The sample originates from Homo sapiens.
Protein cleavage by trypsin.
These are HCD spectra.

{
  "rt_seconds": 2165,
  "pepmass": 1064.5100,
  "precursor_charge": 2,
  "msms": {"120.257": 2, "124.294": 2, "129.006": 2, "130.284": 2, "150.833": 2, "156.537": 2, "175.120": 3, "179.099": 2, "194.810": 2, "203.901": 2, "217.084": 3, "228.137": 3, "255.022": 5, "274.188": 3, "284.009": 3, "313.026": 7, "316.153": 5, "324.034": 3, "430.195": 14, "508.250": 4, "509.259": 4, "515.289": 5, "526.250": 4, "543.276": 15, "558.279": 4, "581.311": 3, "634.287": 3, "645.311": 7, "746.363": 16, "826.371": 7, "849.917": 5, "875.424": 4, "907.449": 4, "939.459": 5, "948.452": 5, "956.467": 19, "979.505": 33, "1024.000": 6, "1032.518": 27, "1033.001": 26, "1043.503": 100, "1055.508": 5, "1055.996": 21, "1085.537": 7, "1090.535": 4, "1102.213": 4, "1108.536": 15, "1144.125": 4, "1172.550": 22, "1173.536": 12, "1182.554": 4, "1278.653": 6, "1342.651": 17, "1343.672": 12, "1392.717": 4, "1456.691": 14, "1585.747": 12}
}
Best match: TDVNLENGLEPAETHSM(+15.99)VR
Reliability: 99%
Molecular formula: C87H142N26O34S
Monoisotopic mass: 2126.9902 Da
Backbone bonds with an ion: 14 of 18
Neutral mass: 2127.005 Da
Stretches of unproven order: T1-D2, G8-L9, A12-E13, S16-M17
Identified fragments: y1 (175.120), b2 (217.084), int NL (228.137), y2 (274.188), b3 (316.153), b4 (430.195), y4 (508.250), b5-NH3 (526.250), b5 (543.276), y5 (645.311), y6 (746.363), b8-NH3 (826.371), y15++ (849.917), b9-NH3 (939.459), b9 (956.467), y9-CH4SO (979.505), y9 (1043.503), precursor-H2O++ (1055.508), precursor-NH3++ (1055.996), y10-CH4SO (1108.536), y10 (1172.550), b11 (1182.554), y12-CH4SO (1278.653), y12 (1342.651), y13 (1456.691), y14 (1585.747)